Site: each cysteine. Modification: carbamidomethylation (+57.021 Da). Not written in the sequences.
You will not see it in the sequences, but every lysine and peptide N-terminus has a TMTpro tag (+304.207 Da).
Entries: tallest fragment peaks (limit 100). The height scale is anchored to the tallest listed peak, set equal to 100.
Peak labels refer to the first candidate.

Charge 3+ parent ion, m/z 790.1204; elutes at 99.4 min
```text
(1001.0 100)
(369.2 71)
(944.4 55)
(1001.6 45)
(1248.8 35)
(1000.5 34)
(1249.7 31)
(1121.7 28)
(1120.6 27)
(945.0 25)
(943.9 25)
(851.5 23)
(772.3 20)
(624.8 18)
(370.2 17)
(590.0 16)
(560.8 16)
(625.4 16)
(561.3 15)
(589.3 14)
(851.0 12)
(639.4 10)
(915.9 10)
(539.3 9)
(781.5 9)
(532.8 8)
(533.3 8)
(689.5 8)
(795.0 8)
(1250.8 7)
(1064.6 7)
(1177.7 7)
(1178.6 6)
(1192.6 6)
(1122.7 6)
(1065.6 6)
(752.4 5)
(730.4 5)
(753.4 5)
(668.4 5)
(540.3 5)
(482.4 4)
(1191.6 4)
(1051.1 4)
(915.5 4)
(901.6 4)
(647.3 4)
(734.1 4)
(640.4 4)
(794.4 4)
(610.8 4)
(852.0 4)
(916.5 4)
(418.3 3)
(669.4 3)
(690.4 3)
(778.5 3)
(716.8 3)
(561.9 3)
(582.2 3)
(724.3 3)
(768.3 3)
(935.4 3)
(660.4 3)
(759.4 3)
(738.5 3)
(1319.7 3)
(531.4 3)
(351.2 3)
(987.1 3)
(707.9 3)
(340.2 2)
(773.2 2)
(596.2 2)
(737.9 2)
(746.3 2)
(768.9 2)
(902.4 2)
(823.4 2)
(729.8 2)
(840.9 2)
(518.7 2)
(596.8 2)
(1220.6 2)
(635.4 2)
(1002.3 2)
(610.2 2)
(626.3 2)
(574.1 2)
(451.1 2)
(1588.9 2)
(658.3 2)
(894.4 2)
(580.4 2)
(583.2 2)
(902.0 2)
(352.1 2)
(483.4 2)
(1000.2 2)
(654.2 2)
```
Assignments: 369.2 y3, 482.4 y4, 539.3 y5, 668.4 y6, 781.5 y7, 1120.6 y10, 560.8 y10^2, 1191.6 y11, 418.3 b1, 531.4 b2, 689.5 b4, 901.6 b6, 1064.6 b7, 532.8 b7^2, 1177.7 b8, 589.3 b8^2, 1248.8 b9, 624.8 b9^2, 737.9 b11^2, 794.4 b12^2, 851.0 b13^2, 915.9 b14^2, 944.4 b15^2, 1001.0 b16^2, 351.2 y3-18, 370.2 y3 iso1, 483.4 y4 iso1, 540.3 y5 iso1, 690.4 b4 iso1, 1065.6 b7 iso1, 1178.6 b8 iso1, 1249.7 b9 iso1
First choice: IIGTPDYLAPEIIEGLPPR
Match probability: 99%
PTMs: only the fixed ones | Neutral mass: 2367.339 Da | Order not fixed by the main ion series: G3-T4, P5-D6, P10-E11, P17-R19

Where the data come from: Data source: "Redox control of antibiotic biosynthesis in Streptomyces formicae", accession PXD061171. The biological material was derived from Streptomyces formicae. Recorded for this sample: material: whole-cell biomass; medium: SFM agar; time: 5 days growth. Digest: trypsin. MS2 spectra: CID, acquired on Orbitrap Eclipse. Low-resolution MS/MS; allow 0.5 m/z on fragment masses.